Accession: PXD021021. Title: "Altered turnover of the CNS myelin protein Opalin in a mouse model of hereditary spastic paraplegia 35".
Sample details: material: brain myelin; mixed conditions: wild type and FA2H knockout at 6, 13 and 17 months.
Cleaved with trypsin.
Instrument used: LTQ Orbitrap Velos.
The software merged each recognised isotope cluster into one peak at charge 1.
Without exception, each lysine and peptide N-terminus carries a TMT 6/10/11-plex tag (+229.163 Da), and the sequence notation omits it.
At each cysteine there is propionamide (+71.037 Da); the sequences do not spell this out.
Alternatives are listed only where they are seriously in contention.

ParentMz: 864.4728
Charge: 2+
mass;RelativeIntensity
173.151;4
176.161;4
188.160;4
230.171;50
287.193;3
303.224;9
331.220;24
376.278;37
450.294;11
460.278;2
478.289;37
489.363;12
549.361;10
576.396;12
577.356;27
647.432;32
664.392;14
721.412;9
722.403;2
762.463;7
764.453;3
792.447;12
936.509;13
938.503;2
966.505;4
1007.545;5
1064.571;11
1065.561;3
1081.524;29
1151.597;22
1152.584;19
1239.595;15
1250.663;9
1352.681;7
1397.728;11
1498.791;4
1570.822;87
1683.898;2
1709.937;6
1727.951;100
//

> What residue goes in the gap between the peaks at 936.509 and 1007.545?
The match is alanine (A): gap 71.036, residue mass 71.037.

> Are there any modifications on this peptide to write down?
No reportable modification.

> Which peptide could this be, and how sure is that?
TFVSGACDASIK
Probability: 99%

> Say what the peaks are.
whole tag (230.171) | a1 (303.224) | b1 (331.220) | y1 (376.278) | a2 (450.294) | b2-H2O (460.278) | b2 (478.289) | y2 (489.363) | a3 (549.361) | y3 (576.396) | b3 (577.356) | y4 (647.432) | b4 (664.392) | b5 (721.412) | y5 (762.463) | a6 (764.453) | b6 (792.447) | y6 (936.509) | a7 (938.503) | b7 (966.505) | y7 (1007.545) | y8 (1064.571) | b8 (1081.524) | y9 (1151.597) | b10 (1239.595) | y10 (1250.663) | b11 (1352.681) | y11 (1397.728) | p (1727.951)

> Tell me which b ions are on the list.
b1, b2, b3, b4, b5, b6, b7, b8, b10 and b11.

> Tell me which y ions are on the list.
y1, y2, y3, y4, y5, y6, y7, y8, y9, y10 and y11.

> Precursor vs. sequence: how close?
The m/z calculates to 864.4738, so the error is -1.1 ppm.

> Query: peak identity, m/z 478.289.
For m/z 478.289, the assignment is b2: the first 2 residues (TF), charge 1+.